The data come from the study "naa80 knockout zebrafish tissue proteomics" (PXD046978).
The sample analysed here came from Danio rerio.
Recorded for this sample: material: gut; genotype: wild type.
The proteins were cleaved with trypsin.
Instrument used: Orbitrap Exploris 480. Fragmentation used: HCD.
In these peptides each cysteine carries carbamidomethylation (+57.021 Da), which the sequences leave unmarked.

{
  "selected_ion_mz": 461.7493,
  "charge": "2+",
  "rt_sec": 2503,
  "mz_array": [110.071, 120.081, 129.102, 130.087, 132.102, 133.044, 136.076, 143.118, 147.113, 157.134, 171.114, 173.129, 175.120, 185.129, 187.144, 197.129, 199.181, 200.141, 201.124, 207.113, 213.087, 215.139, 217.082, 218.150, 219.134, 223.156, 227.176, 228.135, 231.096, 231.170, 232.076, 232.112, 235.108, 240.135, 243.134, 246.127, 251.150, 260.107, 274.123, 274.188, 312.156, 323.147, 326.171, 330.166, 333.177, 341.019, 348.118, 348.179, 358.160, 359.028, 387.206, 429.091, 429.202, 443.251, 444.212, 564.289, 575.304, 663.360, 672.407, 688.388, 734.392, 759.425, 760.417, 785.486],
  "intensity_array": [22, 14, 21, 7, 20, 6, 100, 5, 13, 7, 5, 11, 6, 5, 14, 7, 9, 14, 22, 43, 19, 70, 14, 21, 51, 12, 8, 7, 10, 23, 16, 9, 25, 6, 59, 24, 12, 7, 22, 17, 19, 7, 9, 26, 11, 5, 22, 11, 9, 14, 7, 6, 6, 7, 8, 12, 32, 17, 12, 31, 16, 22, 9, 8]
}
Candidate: YAIIEDAK
Estimated confidence: 0.99
Precursor mass error: +3.6 ppm | Cleavages seen: 6 of 7 | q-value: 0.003 | Source protein: Uncharacterized protein isoform X1 (LOC100330485, A0A8M9PY66) | Location: 234-241 | Precursor neutral mass: 921.484 Da | Cleavage: one end was not made by the enzyme | Order not fixed by the main ion series: I4-E5
Assignments: 147.113 y1 +K, 218.150 y2 +A, 333.177 y3 +D, 575.304 y5 +IE, 688.388 y6 +I, 759.425 y7 +A, 235.108 b2 +YA, 129.102 y1-H2O, 130.087 y1-NH3, 200.141 y2-H2O, 201.124 y2-NH3, 444.212 y4-H2O, 207.113 a2, 358.160 int(IED), 429.202 int(IEDA), 136.076 imm Y